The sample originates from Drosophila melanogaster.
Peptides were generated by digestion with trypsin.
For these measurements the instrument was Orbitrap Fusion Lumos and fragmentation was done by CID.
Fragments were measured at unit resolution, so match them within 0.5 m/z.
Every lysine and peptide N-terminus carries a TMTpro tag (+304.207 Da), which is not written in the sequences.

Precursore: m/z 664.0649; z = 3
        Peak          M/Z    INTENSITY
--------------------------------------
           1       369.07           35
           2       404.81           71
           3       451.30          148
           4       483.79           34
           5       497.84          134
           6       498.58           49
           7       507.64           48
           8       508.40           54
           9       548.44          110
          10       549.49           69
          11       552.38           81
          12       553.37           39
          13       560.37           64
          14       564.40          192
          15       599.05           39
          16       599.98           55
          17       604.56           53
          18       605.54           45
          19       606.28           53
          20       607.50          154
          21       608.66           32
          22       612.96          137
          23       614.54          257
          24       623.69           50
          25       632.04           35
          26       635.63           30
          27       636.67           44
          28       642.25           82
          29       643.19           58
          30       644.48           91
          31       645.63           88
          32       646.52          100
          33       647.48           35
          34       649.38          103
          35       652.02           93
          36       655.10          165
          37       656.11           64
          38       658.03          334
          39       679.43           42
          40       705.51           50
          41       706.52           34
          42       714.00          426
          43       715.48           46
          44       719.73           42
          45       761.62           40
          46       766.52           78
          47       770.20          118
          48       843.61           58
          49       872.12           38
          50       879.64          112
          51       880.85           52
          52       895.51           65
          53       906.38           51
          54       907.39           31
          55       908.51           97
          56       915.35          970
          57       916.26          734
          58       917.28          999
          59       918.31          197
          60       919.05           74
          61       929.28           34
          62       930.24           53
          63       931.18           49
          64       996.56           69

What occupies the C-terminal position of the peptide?
Lysine, i.e. K.

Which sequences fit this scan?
{"KAWTESDLK": "99%"}

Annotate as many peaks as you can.
451.30 [y1], 497.84 [b3 2+], 548.44 [b4 2+], 564.40 [y2], 612.96 [b5 2+], 658.03 [precursor-H2O 3+], 679.43 [y3], 714.00 [b7 2+], 766.52 [y4], 895.51 [y5], 996.56 [y6]